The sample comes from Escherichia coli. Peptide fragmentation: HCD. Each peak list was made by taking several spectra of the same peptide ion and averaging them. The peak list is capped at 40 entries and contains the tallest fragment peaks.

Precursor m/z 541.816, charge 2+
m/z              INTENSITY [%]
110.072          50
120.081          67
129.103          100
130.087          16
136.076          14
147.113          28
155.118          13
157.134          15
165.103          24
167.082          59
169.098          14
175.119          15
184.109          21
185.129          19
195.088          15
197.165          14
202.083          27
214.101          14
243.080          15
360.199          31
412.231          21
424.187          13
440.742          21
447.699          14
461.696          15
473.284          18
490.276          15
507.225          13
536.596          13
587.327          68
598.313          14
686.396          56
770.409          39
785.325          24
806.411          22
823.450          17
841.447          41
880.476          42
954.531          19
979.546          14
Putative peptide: KLAPYYTVK [0.99]
Modified residues: none
Theoretical neutral mass: 1081.6172 Da
Explained intensity: 32%
Cleavages seen: 4 of 8
What each peak is: 129.103 [y1-H2O]; 130.087 [y1-NH3]; 136.076 [Imm-Y]; 147.113 [y1]; 360.199 [b6-NH3 2+]; 412.231 [y7-H2O 2+]; 424.187 [PYY internal]; 770.409 [y6]; 823.450 [y7-H2O]; 841.447 [y7]; 954.531 [y8]